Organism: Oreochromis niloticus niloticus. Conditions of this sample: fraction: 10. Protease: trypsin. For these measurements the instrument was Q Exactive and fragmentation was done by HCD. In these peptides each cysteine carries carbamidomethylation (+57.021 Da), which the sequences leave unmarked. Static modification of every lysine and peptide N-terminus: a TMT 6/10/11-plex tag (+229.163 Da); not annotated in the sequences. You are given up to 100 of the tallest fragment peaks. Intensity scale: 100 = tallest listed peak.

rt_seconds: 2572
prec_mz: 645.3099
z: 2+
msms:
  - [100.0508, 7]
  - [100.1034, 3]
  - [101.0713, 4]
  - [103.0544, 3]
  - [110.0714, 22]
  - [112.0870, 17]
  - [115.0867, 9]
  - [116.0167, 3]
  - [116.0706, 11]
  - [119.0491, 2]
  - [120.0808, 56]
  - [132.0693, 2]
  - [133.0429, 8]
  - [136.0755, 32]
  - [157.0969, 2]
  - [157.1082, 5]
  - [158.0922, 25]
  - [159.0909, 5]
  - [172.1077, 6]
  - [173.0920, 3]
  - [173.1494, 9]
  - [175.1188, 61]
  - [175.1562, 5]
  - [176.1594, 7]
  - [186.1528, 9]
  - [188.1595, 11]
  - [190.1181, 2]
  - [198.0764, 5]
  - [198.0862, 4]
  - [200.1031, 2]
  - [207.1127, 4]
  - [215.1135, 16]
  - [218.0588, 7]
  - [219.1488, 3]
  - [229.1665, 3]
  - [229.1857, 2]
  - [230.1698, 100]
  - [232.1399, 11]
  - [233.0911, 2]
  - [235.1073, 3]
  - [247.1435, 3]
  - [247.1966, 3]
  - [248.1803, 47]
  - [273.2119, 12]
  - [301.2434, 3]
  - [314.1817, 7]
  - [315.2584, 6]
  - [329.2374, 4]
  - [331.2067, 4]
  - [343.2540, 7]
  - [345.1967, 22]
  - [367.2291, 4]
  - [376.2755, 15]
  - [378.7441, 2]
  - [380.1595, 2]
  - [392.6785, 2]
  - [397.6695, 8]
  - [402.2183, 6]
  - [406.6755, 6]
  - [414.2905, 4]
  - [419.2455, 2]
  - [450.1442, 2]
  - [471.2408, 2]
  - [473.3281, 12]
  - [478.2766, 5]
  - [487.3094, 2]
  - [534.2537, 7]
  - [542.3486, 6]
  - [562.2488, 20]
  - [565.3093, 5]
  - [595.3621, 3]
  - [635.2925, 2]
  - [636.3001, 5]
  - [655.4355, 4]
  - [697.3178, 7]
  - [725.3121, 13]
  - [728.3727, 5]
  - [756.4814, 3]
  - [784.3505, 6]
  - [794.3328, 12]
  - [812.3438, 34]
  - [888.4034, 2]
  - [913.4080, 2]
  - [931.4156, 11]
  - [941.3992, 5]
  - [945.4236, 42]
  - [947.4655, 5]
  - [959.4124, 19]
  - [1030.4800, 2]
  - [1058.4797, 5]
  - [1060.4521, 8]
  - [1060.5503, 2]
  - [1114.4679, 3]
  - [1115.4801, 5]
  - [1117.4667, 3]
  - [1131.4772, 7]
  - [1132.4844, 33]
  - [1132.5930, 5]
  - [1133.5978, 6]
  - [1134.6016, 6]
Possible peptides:
1) DGCYSFVGR | 99%
Molecular formula: C53[13C]4H85N14[15N]O17S
Share of listed intensity explained: 61%
Bonds covered: 8 of 8
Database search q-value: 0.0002
Order not shown by the fragments: none
Annotated peaks: 230.17 (cleaved tag); 175.12 (y1); 120.08 (imm(F)); 945.42 (y8); 812.34 (b5); 136.08 (imm(Y)); 158.09 (y1-NH3); 345.20 (b1); 562.25 (b3); 959.41 (b6); 112.09 (imm(R-NH3)); 215.11 (y2-NH3); 725.31 (b4); 794.33 (b5-H2O); 232.14 (y2); 931.42 (a6); 133.04 (imm(C(cam))); 218.06 (internal-GC); 534.25 (a3); 314.18 (y3-NH3); 697.32 (a4); 402.22 (b2); 784.35 (a5); 941.40 (b6-H2O); 1058.48 (b7); 478.28 (y4); 565.31 (y5); 636.30 (precursor-H2O^2); 728.37 (y6); 157.11 (y1-H2O); 331.21 (y3); 207.11 (internal-SF-CO); 219.15 (internal-FV-CO); 235.11 (internal-SF); 247.14 (internal-FV); 157.10 (internal-VG); 888.40 (y7); 1030.48 (a7)
Probable co-eluting peptide: LAQITGCAAR (2+, m/z 645.36): 414.29 (b2); 542.35 (b3); 635.29 (y6); 655.44 (b4); 756.48 (b5); 947.47 (y9)